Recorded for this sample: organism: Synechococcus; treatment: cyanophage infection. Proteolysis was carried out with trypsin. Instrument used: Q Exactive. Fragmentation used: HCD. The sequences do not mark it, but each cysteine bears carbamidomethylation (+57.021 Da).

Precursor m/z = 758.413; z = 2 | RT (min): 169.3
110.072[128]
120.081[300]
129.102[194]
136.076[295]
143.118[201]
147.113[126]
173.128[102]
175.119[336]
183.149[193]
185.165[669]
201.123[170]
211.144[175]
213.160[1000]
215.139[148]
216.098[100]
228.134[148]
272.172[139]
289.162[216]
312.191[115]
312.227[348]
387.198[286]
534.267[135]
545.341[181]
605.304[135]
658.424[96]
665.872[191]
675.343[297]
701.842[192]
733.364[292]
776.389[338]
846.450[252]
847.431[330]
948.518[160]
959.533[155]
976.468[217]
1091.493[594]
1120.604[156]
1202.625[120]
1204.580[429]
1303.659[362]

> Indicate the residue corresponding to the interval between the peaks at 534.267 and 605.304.
Gap: 71.037 | Match: alanine (A) | Residue mass: 71.037

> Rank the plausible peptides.
IVTNELIQAFPDR
Confidence: 0.99

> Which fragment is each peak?
213.160 b2, 185.165 a2, 1303.659 y11, 175.119 y1, 120.081 imm F, 733.364 y6, 387.198 y3, 846.450 y7, 201.123 int(VT), 959.533 y8, 534.267 y4, 605.304 y5, 1202.625 y10, 173.128 int(VT-CO), 216.098 int(TN)

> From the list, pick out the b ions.
b2.

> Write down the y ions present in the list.
y1, y3, y4, y5, y6, y7, y8, y10 and y11.

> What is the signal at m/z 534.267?
The ion at m/z 534.267 is y4, corresponding to the last 4 residues (FPDR), charge 1+.